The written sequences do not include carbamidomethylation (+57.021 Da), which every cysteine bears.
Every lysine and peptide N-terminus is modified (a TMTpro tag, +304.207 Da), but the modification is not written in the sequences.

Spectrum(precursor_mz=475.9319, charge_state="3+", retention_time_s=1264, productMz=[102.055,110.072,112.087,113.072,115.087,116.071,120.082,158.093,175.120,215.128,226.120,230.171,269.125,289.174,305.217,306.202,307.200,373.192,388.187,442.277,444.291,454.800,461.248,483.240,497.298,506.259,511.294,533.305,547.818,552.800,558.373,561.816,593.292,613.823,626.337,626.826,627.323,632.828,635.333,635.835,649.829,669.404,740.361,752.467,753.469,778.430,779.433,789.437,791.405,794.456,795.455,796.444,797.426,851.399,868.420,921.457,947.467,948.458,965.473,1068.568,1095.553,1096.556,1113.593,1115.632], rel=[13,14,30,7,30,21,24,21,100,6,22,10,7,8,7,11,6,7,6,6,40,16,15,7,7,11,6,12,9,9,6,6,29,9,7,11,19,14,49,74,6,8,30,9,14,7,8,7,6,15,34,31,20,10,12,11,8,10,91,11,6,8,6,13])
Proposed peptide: RPQFSTTER
Match confidence: almost certain
PTMs: only the fixed ones | Molecular formula: C55[13C]7H101N17[15N]2O19 | Calculated monoisotopic mass: 1424.7697 Da | Precursor error: +2.9 ppm | Intensity explained: 40% | Taxon: Mus musculus | Neutral mass: 1424.774 Da | Stretches of unproven order: none
Assignments: 102.055 = immonium E | 112.087 = immonium R-NH3 | 120.082 = immonium F | 158.093 = y1-NH3 | 175.120 = y1 | 305.217 = cleaved tag | 373.192 = internal-PQF | 388.187 = y3-NH3 | 483.240 = y8^2 | 506.259 = y4 | 511.294 = b6^2 | 558.373 = b2 | 561.816 = b7^2 | 593.292 = y5 | 626.337 = b8^2 | 669.404 = b3-NH3 | 740.361 = y6 | 851.399 = y7-NH3 | 868.420 = y7 | 947.467 = y8-H2O | 965.473 = y8

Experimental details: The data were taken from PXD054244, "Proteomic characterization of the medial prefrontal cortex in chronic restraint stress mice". Taxonomy: Mus musculus. The sample: material: medial prefrontal cortex. The digestion used trypsin. Mass spectrometer used: Orbitrap Fusion Lumos.